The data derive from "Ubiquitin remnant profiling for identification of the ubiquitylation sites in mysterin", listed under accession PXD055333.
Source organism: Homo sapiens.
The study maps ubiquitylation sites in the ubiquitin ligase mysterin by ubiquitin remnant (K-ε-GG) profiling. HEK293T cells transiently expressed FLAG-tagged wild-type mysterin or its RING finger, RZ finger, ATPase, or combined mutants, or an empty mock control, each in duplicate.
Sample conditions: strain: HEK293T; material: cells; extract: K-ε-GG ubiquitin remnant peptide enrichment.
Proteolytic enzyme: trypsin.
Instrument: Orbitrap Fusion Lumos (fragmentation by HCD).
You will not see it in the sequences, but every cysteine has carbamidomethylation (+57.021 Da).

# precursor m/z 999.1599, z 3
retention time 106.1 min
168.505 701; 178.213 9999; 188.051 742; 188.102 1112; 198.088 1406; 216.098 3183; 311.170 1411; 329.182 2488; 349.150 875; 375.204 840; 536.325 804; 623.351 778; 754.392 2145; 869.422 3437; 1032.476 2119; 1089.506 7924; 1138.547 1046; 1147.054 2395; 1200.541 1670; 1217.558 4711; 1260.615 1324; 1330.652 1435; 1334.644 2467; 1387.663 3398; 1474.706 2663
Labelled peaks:
  188.102 a2
  198.088 b2-H2O
  216.098 b2
  311.170 b3-H2O
  329.182 b3
  349.150 int SNF
  375.204 int LFN
  536.325 y4
  623.351 y5
  754.392 y6
  869.422 y7
  1032.476 y8
  1089.506 y9
  1138.547 y19-NH3^2
  1147.054 y19^2
  1200.541 y10-NH3
  1217.558 y10
  1260.615 y21^2
  1330.652 y11
  1387.663 y12
  1474.706 y13
Proposed peptide: NTLFNLSNFLDK[+114.0429]SGLQGYDMSTFIR (prob. 99%)
Modifications: a diglycine remnant of ubiquitin on K12
Molecular formula: C133H203N35O42S
Backbone bonds with an ion: 14 of 24
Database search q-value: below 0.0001
Organism: Homo sapiens
Neutral mass: 2994.458 Da